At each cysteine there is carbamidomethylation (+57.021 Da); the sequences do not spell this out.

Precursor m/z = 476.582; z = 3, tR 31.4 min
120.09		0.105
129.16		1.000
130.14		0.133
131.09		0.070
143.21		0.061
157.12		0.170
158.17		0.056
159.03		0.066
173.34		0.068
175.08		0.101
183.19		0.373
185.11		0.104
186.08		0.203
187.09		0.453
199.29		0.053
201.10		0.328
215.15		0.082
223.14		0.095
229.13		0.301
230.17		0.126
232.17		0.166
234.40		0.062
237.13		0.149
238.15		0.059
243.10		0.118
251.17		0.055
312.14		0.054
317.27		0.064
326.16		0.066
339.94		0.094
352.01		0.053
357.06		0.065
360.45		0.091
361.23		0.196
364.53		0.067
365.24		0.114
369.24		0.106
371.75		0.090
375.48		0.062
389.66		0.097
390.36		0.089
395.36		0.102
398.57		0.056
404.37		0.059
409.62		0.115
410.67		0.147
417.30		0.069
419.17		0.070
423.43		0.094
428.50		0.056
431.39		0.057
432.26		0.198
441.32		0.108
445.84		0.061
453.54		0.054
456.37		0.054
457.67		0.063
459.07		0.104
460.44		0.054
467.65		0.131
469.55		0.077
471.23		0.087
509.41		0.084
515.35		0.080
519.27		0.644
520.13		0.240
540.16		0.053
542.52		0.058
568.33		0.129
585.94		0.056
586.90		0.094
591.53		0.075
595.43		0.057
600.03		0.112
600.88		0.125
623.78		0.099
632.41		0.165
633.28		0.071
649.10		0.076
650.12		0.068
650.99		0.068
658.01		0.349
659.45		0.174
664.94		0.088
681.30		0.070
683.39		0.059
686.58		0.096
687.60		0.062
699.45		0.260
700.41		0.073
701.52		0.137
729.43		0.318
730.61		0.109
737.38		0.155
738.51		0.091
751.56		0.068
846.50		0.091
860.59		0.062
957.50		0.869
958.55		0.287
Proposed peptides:
  LDGGKPMPLSAEGR (secure)
Chemical formula: C60H102N18O20S
Precursor neutral mass: 1426.724 Da
Order taken from the database: G3-K5
Annotation: 157.12 (y1-H2O) | 175.08 (y1) | 201.10 (a2) | 215.15 (y2-NH3) | 229.13 (b2) | 232.17 (y2) | 361.23 (y3) | 365.24 (y7++) | 432.26 (y4) | 471.23 (b5) | 519.27 (y5) | 520.13 (y5 13C) | 568.33 (b6) | 632.41 (y6) | 633.28 (y6 13C) | 658.01 (y13++) | 699.45 (b7) | 700.41 (b7 13C) | 729.43 (y7) | 730.61 (y7 13C) | 860.59 (y8) | 957.50 (y9) | 958.55 (y9 13C)

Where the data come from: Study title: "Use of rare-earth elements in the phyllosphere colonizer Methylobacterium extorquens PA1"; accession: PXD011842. The sample was taken from Methylorubrum extorquens PA1. Enzymatic digestion was performed using trypsin. Instrument: Orbitrap Fusion; fragmentation: HCD. Low-resolution MS/MS; allow 0.5 m/z on fragment masses.